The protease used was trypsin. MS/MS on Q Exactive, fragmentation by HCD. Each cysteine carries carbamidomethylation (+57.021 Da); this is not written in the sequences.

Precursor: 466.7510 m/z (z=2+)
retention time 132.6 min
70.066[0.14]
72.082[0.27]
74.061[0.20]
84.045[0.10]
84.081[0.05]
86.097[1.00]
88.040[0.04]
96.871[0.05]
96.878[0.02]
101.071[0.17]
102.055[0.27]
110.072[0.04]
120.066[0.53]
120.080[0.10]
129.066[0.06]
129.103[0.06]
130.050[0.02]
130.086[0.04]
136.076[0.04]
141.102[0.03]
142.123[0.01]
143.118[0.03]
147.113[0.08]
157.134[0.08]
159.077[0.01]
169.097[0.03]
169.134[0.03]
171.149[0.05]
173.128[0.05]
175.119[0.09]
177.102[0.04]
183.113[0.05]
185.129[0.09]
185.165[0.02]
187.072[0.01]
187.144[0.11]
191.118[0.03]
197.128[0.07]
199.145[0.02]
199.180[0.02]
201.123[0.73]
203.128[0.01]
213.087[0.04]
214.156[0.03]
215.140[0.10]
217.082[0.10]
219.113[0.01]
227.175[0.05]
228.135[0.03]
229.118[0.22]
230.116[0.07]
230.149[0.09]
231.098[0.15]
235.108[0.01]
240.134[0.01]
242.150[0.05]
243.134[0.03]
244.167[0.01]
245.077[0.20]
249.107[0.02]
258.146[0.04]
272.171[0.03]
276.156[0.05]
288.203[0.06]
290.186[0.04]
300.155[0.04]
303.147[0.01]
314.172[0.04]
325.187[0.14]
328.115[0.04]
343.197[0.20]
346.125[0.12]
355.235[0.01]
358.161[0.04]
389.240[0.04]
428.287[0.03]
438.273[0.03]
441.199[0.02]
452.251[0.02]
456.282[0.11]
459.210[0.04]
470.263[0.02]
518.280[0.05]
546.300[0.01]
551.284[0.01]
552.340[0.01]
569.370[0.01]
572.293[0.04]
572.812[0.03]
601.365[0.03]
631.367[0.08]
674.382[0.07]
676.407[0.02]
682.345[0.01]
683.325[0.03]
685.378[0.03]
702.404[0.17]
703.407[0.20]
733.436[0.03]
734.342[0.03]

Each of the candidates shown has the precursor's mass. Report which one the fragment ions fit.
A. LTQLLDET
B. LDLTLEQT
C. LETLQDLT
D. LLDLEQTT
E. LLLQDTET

A, that is, LTQLLDET.

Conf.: 99%
Marked peaks: immonium T = 74.061; immonium E-H2O = 84.045; immonium L/I = 86.097; immonium D = 88.040; immonium Q = 101.071; y1-H2O = 102.055; y1 = 120.066; a2 = 187.144; b2-H2O = 197.128; b2 = 215.140; y2-H2O = 231.098; y2 = 249.107; b3-H2O = 325.187; b3 = 343.197; y3-H2O = 346.125; int(QLL) = 355.235; int(LDE) = 358.161; a4 = 428.287; b4-H2O = 438.273; b4 = 456.282; y4-H2O = 459.210; int(QLLD) = 470.263; b5-NH3 = 552.340; b5 = 569.370; y5-H2O = 572.293
Another precursor seems to contribute: DLALELEK/2 at m/z 465.76, with y1 = 147.113; b2 = 229.118; y2 = 276.156; b3 = 300.155; y3 = 389.240; y4 = 518.280; y5 = 631.367; y6 = 702.404